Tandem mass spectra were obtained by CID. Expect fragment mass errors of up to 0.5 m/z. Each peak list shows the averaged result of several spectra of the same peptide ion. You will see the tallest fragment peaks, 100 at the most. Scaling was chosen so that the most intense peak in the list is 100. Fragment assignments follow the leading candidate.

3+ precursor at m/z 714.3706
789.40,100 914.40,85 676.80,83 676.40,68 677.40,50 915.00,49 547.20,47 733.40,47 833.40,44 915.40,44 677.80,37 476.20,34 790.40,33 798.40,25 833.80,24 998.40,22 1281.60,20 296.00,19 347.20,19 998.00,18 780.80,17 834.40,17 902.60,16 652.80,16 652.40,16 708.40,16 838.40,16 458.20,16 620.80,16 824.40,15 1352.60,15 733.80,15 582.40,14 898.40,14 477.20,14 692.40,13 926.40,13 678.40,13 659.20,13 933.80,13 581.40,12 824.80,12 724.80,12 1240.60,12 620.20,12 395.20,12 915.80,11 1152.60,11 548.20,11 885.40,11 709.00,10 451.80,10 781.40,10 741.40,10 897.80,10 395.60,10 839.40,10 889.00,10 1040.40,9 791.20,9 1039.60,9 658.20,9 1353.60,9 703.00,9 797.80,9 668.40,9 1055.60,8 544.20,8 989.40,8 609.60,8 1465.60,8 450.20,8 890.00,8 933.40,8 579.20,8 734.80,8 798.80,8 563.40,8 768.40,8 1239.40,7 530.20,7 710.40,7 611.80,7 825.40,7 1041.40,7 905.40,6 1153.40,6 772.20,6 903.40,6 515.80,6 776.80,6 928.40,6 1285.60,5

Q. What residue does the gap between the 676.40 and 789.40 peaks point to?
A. A residue mass of 113.08, that of leucine or isoleucine (L/I), matches the observed gap of 113.00.

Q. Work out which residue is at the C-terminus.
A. Lysine (K)

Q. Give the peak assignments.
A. 347.20 y3 +AEK, 476.20 y4 +E, 547.20 y5 +A, 676.40 y6 +E, 789.40 y7 +I, 395.20 y7^2, 902.60 y8 +L, 515.80 y9^2 +Q, 544.20 y10^2 +G, 652.80 y12^2 +SE, 780.80 y15^2 +EGA, 914.40 y18^2 +PGL, 581.40 b6, 710.40 b7 +E, 838.40 b9 +GA, 620.80 b13^2, 1352.60 b14 +L, 676.80 b14^2, 1465.60 b15 +I, 733.40 b15^2, 798.40 b16^2 +E, 833.40 b17^2 +A, 898.40 b18^2 +E, 933.80 b19^2 +A, 998.40 b20^2 +E, 458.20 y4-H2O, 530.20 y5-NH3, 659.20 y6-NH3, 885.40 y8-NH3, 1285.60 y12-H2O, 905.40 y18-H2O^2, 450.20 b5-H2O, 563.40 b6-H2O, 692.40 b7-H2O, 889.00 b18-H2O^2, 477.20 y4 isotope, 548.20 y5 isotope, 790.40 y7 isotope, 839.40 b9 isotope, 903.40 y8 isotope, 1353.60 b14 isotope

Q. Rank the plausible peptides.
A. ISIPGLEGASEGQLIEAEAEK
Assignment confidence: 0.99
Could also be: none

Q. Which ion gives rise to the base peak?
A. m/z 789.40 corresponds to y7, i.e. the last 7 residues (IEAEAEK), charge 1+.

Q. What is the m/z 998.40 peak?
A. Peak at m/z 998.40, assigned b20^2: the first 20 residues (ISIPGLEGASEGQLIEAEAE), charge 2+.